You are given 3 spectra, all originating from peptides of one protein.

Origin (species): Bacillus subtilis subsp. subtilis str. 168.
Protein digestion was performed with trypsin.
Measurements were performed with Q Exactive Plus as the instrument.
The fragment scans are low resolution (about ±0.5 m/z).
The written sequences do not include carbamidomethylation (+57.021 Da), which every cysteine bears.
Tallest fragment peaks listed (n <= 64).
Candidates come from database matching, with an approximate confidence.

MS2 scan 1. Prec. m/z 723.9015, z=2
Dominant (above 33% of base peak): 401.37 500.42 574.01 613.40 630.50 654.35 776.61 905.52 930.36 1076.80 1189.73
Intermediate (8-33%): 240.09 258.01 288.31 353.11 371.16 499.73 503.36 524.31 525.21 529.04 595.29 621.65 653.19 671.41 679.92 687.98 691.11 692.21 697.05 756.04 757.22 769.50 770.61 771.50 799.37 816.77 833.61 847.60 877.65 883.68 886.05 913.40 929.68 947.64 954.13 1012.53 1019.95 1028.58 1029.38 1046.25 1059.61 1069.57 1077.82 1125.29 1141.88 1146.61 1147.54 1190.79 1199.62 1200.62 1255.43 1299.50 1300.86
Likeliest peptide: QELGNEYIVILR
ID confidence: confident
Could also be: none
Fragment ions:
  1076.80 y9
  1189.73 y10
  776.61 y6
  654.35 b6-NH3
  500.42 y4
  613.40 y5
  905.52 y7
  401.37 y3
  947.64 b8
  288.31 y2
  671.41 b6
  1190.79 y10 isotope
  1028.58 b9-H2O
  524.31 b5-H2O
  1300.86 y11-H2O
  371.16 b3
  929.68 b8-H2O
  258.01 b2
  1077.82 y9 isotope
  240.09 b2-H2O

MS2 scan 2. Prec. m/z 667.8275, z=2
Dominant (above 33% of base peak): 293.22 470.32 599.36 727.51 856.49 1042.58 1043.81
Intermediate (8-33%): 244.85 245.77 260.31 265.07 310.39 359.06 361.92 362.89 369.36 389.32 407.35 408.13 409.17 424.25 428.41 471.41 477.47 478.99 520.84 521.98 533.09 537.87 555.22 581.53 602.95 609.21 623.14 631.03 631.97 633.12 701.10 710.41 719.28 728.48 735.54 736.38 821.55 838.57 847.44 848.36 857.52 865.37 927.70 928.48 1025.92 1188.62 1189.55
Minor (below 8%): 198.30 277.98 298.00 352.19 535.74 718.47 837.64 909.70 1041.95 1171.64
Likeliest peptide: YEDAEQEPLLK
ID confidence: confident
Could also be: none
Fragment ions:
  470.32 y4
  1042.58 y9
  599.36 y5
  727.51 y6
  856.49 y7
  293.22 b2
  1188.62 b10
  1189.55 b10 isotope
  865.37 b7
  265.07 a2
  408.13 b3
  857.52 y7 isotope
  847.44 b7-H2O
  728.48 y6 isotope
  710.41 y6-NH3
  471.41 y4 isotope
  927.70 y8
  719.28 b6-NH3
  260.31 y2
  718.47 b6-H2O
  909.70 y8-H2O

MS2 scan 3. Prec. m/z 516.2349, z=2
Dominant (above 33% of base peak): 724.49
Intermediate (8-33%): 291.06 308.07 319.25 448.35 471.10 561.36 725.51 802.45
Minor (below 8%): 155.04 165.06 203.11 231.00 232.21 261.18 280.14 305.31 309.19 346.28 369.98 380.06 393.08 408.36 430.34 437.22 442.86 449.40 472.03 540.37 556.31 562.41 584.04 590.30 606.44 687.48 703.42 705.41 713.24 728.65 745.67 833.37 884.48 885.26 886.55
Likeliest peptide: FCYLESGR
ID confidence: confident
Could also be: none
Fragment ions:
  724.49 y6
  561.36 y5
  308.07 b2
  725.51 y6 isotope
  448.35 y4
  471.10 b3
  319.25 y3
  291.06 b2-NH3
  442.86 y7^2+
  562.41 y5 isotope
  430.34 y4-H2O
  713.24 b5
  884.48 y7
  232.21 y2
  472.03 b3 isotope
  449.40 y4 isotope
  280.14 a2
  556.31 a4

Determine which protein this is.
Teichoic acid poly(glycerol phosphate) polymerase (tagF, P13485).

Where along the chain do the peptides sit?
YEDAEQEPLLK (118-128), QELGNEYIVILR (599-610), FCYLESGR (726-733).

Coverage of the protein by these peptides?
31 of 746 residues covered (4%).